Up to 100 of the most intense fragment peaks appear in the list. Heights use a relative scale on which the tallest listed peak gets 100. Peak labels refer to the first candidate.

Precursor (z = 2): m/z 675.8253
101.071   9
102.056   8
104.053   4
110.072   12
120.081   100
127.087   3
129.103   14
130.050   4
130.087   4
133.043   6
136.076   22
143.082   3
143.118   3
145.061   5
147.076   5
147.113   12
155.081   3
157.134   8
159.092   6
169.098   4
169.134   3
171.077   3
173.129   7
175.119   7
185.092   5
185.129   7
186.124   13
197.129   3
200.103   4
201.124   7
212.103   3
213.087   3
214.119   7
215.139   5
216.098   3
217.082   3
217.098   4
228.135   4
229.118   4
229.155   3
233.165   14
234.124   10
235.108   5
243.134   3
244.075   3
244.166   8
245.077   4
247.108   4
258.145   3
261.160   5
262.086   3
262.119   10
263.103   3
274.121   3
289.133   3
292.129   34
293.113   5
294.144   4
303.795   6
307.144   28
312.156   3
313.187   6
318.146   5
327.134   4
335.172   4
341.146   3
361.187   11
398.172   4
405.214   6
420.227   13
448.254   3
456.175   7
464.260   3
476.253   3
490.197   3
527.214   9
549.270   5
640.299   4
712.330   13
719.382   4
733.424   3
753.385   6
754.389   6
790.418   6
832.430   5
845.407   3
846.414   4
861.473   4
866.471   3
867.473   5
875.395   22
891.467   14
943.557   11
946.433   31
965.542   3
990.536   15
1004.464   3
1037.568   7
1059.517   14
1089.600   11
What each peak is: 147.113 is y1 +K | 307.144 is y2 +C(cam) | 420.227 is y3 +I | 549.270 is y4 +E | 712.330 is y5 +Y | 875.395 is y6 +Y | 946.433 is y7 +A | 1059.517 is y8 +L | 145.061 is b2 +SG | 292.129 is b3 +F | 405.214 is b4 +L | 476.253 is b5 +A | 129.103 is y1-H2O | 130.087 is y1-NH3 | 289.133 is y2-H2O | 274.121 is b3-H2O | 448.254 is a5 | 157.134 is LA-CO internal | 185.129 is LA internal | 215.139 is EI-CO internal | 233.165 is FL-CO internal | 235.108 is AY internal | 243.134 is EI internal | 261.160 is FL internal | 293.113 is YE internal | 327.134 is YY internal | 398.172 is AYY internal | 456.175 is YYE internal | 527.214 is AYYE internal | 102.056 is Imm-E | 120.081 is Imm-F | 133.043 is Imm-C(cam) | 136.076 is Imm-Y
Top candidate: SGFLAYYEIC(cam)K, confident
Modified residues: carbamidomethylation on C10
Elemental formula: C63H91N13O18S
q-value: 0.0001
Protein: Acidic mammalian chitinase-like (LOC116307680, A0A6P8J1N3)
Peptide ends: one end was not made by the enzyme
Residues whose order the peaks leave open: S1-G2

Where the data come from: Material from Actinia fragacea was analysed. Conditions of this sample: extract: SDT buffer protein extract, trypsin digest. The enzyme used for digestion was trypsin. Spectra from Q Exactive HF, fragmentation method HCD.